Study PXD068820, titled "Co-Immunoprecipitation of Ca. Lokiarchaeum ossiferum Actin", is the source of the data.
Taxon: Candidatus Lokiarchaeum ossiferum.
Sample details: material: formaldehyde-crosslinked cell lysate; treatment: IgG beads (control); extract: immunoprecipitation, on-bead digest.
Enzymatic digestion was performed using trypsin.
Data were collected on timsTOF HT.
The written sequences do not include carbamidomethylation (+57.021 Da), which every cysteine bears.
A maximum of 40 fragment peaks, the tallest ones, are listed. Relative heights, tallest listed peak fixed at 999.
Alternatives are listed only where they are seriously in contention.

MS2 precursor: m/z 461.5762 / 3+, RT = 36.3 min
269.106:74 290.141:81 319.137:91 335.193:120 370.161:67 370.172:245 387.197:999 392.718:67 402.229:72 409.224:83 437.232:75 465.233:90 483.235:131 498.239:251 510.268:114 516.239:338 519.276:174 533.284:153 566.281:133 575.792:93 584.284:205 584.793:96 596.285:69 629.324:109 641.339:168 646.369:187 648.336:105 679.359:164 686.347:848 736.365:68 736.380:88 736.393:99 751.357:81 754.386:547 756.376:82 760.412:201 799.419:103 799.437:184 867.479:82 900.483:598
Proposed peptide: TIMHTIGLEPDR 99%
Mods: none; Chemical formula: C59H99N17O19S; Explained intensity: 77%; Bonds covered: 10 of 11; From protein: F420-non-reducing hydrogenase iron-sulfur subunit D domain-containing protein (NEF87_004619, A0ABY6I0I7); Taxon: Candidatus Lokiarchaeum
Peak assignments: int MH = 269.106, y(2) = 290.141, y(3)-NH3 = 370.172, y(3) = 387.197, b(4)-H2O = 465.233, b(4) = 483.235, y(4)-H2O = 498.239, y(9)-H2O++ = 510.268, y(4) = 516.239, y(9)++ = 519.276, b(5)-H2O = 566.281, y(10)-H2O++ = 575.792, b(5) = 584.284, y(10)++ = 584.793, y(5) = 629.324, y(11)++ = 641.339, b(6)-H2O = 679.359, y(6) = 686.347, b(7)-H2O = 736.380, b(7) = 754.386, y(7) = 799.437, b(8) = 867.479, y(8) = 900.483